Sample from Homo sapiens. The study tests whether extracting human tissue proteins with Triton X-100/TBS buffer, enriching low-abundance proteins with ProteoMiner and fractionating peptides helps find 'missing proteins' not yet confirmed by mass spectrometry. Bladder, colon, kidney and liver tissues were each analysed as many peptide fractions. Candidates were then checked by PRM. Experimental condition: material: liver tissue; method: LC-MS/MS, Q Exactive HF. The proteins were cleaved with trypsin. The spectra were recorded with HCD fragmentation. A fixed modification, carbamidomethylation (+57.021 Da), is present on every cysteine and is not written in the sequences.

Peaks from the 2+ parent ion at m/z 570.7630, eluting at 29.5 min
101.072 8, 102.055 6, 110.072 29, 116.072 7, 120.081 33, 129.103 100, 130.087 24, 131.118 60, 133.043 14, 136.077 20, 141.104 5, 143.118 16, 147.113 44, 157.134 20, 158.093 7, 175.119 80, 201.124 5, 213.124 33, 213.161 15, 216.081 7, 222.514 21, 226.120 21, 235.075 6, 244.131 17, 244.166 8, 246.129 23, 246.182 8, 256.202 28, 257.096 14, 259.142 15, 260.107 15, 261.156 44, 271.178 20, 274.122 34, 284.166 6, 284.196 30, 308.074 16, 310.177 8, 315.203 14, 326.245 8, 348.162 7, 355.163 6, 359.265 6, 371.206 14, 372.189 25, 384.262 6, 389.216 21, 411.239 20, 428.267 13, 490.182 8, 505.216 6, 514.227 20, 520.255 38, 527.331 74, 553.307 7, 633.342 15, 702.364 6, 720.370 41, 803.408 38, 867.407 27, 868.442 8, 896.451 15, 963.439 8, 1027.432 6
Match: LCM[Oxidation]SLMQNK, probability 0.99
Molecular formula: C45H81N13O15S3
Calculated mass: 1139.5137 Da
Explained intensity: 44%
Backbone bonds with an ion: 8 of 8
Precursor neutral mass: 1139.511 Da
Order taken from the database: none
Fragment annotation:
ion	m/z
y1	147.11
y2	261.16
y3	389.22
y4	520.26
y5	633.34
y6	720.37
y7	867.41
y8	1027.43
y8(2+)	514.23
b2	274.12
y1-H2O	129.10
y1-NH3	130.09
y2-NH3	244.13
y3-H2O	371.21
y3-NH3	372.19
y6-H2O	702.36
y7-CH4SO	803.41
y8-CH4SO	963.44
y8-H2O(2+)	505.22
b4-H2O	490.18
a2	246.13
internal M[Oxidation]SL	348.16
Q immonium	101.07
C(cam) immonium	133.04